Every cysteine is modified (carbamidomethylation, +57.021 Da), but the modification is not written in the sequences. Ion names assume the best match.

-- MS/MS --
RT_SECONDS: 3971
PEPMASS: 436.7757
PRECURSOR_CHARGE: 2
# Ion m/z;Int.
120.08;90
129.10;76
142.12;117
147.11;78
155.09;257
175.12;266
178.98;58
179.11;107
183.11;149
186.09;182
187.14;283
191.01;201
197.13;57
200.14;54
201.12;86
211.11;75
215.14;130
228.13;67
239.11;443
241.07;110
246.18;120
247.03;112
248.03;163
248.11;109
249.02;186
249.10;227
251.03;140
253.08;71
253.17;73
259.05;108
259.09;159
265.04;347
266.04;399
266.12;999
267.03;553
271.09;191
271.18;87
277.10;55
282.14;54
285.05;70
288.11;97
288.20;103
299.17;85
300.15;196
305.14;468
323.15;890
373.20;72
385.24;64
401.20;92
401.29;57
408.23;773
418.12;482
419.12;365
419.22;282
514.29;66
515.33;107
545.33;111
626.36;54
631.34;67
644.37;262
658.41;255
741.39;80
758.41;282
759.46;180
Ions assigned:
129.10 → y(1)-H2O
147.11 → y(1)
187.14 → a(2)
197.13 → b(2)-H2O
215.14 → b(2)
246.18 → y(2)
514.29 → b(5)
545.33 → y(5)
658.41 → y(6)
759.46 → y(7)
Putative peptide: ITLADIVK 0.90
Modifications: none
Chemical formula: C40H73N9O12
Calculated mass: 871.5379 Da
Backbone bonds with an ion: 6 of 7
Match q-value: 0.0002
Neutral mass: 871.537 Da

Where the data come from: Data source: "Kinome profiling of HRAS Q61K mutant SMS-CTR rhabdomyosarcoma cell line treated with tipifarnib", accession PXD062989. Biological source: Homo sapiens. Experimental condition: strain: SMS-CTR; material: rhabdomyosarcoma cell line; genotype: HRAS Q61K mutant; extract: multiplexed kinase inhibitor bead enrichment. Proteins were cut into peptides with trypsin. Instrument: Q Exactive HF; fragmentation: HCD.